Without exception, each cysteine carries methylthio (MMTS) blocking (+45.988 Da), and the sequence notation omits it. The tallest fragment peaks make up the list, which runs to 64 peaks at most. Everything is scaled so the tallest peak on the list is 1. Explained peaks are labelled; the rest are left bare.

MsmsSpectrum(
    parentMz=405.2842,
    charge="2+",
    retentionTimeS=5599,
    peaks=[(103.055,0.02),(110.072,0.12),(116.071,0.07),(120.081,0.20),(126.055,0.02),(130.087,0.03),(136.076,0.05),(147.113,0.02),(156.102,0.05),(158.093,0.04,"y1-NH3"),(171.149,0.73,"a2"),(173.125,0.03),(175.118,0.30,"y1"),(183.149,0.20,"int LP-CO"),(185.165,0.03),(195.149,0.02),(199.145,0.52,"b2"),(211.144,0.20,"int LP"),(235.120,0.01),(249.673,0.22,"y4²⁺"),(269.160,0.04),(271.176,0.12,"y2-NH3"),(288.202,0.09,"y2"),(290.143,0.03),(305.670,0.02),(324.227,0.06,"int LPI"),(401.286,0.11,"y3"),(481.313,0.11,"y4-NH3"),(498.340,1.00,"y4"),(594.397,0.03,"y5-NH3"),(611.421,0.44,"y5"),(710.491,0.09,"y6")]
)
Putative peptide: VVLPILR, low; VVIPILR, low
I/L variants: identical fragment masses.

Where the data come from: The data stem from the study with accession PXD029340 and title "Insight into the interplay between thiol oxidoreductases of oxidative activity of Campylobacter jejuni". The sample under study is from Campylobacter jejuni subsp. jejuni 81116. Sample details: strain: 81116; genome: CP000814; material: cells; extract: periplasmic proteins (osmotic shock, TCA precipitation); medium: BHI with 5% fetal bovine serum; time: 16-18 h; setting: microaerobic, 37 °C. The protease used was trypsin. Data were collected on Q Exactive.